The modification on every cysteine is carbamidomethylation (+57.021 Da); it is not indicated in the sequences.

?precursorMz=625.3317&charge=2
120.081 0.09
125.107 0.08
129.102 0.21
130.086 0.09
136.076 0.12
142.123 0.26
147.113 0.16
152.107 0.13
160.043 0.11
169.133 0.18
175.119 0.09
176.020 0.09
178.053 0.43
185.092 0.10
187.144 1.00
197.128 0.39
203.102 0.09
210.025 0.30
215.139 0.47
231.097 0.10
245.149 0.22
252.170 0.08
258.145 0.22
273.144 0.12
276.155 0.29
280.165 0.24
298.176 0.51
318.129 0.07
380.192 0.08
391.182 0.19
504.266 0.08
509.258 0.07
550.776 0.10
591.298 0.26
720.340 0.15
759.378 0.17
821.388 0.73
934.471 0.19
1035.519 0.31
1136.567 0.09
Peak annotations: y1+ at 147.113 | y2+ at 276.155 | y3+ at 391.182 | y4+ at 504.266 | y5+ at 591.298 | y6+ at 720.340 | y7+ at 821.388 | y8+ at 934.471 | y9+ at 1035.519 | y10+ at 1136.567 | b2+ at 215.139 | y1-H2O+ at 129.102 | y1-NH3+ at 130.086 | y2-H2O+ at 258.145 | y9-H2O++ at 509.258 | b2-H2O+ at 197.128 | b3-H2O+ at 298.176 | a2+ at 187.144 | int. TT-H2O at 185.092 | int. TT at 203.102 | int. TE at 231.097 | int. TES at 318.129
Hits: {"LTTITESLDEK": "secure"}
Elemental formula: C53H92N12O22; Error: +3.1 ppm; Intensity explained: 67%; Bonds covered: 10 of 10; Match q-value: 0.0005; Source protein: GON domain-containing protein (A0A1I8G1P9); Location: 2481-2491; Neutral mass: 1248.649 Da; Residues the ladder does not order: none

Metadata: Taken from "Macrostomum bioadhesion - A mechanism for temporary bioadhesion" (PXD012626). The sample is from Macrostomum lignano. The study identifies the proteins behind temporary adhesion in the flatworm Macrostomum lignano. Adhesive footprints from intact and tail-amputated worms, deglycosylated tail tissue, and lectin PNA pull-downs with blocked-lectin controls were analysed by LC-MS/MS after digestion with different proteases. The sample: strain: DV1; material: adhesive footprints. The protease here was trypsin. For these measurements the instrument was Q Exactive and fragmentation was done by HCD.